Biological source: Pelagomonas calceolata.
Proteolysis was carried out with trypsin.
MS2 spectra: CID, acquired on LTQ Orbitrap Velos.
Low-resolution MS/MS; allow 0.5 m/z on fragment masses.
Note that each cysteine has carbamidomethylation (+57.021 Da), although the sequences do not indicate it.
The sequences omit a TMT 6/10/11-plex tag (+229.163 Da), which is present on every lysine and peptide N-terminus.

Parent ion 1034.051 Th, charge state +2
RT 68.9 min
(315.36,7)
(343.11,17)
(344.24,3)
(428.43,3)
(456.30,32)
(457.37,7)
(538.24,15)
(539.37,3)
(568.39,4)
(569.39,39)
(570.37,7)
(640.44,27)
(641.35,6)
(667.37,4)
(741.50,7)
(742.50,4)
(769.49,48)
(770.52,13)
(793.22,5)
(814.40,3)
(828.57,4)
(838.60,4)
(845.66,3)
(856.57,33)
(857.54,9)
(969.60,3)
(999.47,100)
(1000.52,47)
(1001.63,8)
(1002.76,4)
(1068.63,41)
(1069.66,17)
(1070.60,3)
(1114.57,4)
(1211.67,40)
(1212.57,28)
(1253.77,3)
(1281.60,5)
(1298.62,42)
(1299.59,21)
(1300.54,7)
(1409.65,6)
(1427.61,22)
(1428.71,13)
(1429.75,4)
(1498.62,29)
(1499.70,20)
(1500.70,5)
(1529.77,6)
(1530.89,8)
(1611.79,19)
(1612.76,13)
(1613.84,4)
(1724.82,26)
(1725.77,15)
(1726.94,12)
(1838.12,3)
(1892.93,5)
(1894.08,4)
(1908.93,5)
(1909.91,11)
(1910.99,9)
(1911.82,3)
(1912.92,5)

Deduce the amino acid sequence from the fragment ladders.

The precursor ion at m/z 1034.051 carries charge 2+, so its neutral mass is 2066.087 Da.

Reading the y ions from the C-terminus, with water plus a proton (19.018) as the start:
y? 538.24: +519.22 = a gap (residues unknown)
y? 667.37: +129.13 = E
y? 814.40: +147.03 = F
y? 999.47: +185.07 = a gap that may be A + N, or G + Q (this step gives no order)
y? 1114.57: +115.10 = D
y? 1211.67: +97.10 = P
y? 1298.62: +86.95 = S
y? 1427.61: +128.99 = E
y? 1498.62: +71.01 = A
y? 1611.79: +113.17 = L/I
y? 1724.82: +113.03 = L/I
From the end of the y ladder to the whole peptide (MH+): 342.27 = L/I with the terminal +229.16

The b ions, taken from the N-terminus, build up from a proton (1.007):
b1 343.11: +342.10 = L/I with the terminal +229.16
b2 456.30: +113.19 = L/I
b3 569.39: +113.09 = L/I
b4 640.44: +71.05 = A
b5 769.49: +129.05 = E
b6 856.57: +87.08 = S
b8 1068.63: +212.06 = a gap that may be D + P, or L/I + V (this step gives no order)
b10 1253.77: +185.14 = a gap that may be A + N, or G + Q (this step gives no order)
b12 1529.77: +276.00 = a gap that may be E + F, or E + M(+15.99), or L/I + Y (this step gives no order)
b? 1892.93: +363.16 = a gap (residues unknown)
MH+ - H2O - last b ion: 156.15 = R

These steps get as far as LLLAESPD<gap 185.14>FE<gap 363.16>R, leaving the gaps open. L = Leu or Ile.

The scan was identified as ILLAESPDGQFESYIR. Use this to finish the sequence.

GQ weighs 185.080, for the gap of 185.14.
SYI weighs 363.179, for the gap of 363.16.
Calculated mass 2066.089 Da; observed 2066.087 Da.

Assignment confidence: confident
Fragment ions: 999.47 -> y_8; 769.49 -> b_5; 1000.52 -> y_8 13C; 1298.62 -> y_11; 1068.63 -> b_8; 1211.67 -> y_10; 569.39 -> b_3; 856.57 -> b_6; 456.30 -> b_2; 1498.62 -> y_13; 1212.57 -> y_10 13C; 640.44 -> b_4; 1724.82 -> y_15; 1427.61 -> y_12; 1299.59 -> y_11 13C; 1499.70 -> y_13 13C; 1611.79 -> y_14; 343.11 -> b_1; 1069.66 -> b_8 13C; 1725.77 -> y_15 13C; 538.24 -> y_4; 1612.76 -> y_14 13C; 1428.71 -> y_12 13C; 770.52 -> b_5 13C; 857.54 -> b_6 13C; 570.37 -> b_3 13C; 741.50 -> a_5; 315.36 -> a_1; 457.37 -> b_2 13C; 641.35 -> b_4 13C; 1409.65 -> y_12-H2O; 1529.77 -> b_12; 1892.93 -> b_15; 1281.60 -> y_11-NH3; 1114.57 -> y_9; 667.37 -> y_5; 828.57 -> a_6; 1894.08 -> b_15 13C; 838.60 -> b_6-H2O; 1253.77 -> b_10; 814.40 -> y_6; 539.37 -> y_4 13C; 428.43 -> a_2